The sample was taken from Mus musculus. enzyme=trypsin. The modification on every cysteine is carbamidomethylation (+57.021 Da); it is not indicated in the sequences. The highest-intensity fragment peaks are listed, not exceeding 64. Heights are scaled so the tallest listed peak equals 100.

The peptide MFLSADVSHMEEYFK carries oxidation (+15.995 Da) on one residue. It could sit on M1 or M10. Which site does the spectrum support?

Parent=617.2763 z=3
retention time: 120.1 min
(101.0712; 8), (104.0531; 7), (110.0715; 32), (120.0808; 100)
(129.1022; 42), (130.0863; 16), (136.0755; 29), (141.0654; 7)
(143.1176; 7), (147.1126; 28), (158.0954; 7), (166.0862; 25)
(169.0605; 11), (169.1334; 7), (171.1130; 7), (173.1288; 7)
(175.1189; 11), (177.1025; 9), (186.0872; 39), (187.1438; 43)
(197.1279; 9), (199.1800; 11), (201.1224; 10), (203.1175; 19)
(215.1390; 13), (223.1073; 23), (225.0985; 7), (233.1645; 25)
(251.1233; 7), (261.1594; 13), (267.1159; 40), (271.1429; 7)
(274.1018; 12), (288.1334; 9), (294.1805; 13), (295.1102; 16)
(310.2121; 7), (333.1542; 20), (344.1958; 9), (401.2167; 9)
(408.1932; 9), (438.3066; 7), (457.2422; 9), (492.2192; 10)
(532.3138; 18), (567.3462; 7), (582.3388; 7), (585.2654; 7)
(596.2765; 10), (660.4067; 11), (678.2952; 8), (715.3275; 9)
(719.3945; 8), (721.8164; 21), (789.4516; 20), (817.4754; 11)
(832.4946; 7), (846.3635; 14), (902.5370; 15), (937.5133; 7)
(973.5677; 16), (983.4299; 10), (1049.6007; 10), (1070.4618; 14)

M1, not M10, is consistent with b2 at 295.1102, y12++ at 721.8164 and y8 at 1070.4618. Answer: M1 (M(+15.99)FLSADVSHMEEYFK).

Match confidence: 0.99
Ions assigned:
- 147.1126: y1
- 294.1805: y2
- 457.2422: y3
- 715.3275: y5
- 846.3635: y6
- 983.4299: y7
- 492.2192: y7++
- 1070.4618: y8
- 585.2654: y9++
- 678.2952: y11++
- 721.8164: y12++
- 295.1102: b2
- 408.1932: b3
- 129.1022: y1-H2O
- 130.0863: y1-NH3
- 344.1958: b3-CH4SO
- 267.1159: a2
- 274.1018: int(SAD)
- 104.0531: imm(M)
- 110.0715: imm(H)
- 120.0808: imm(F)
- 136.0755: imm(Y)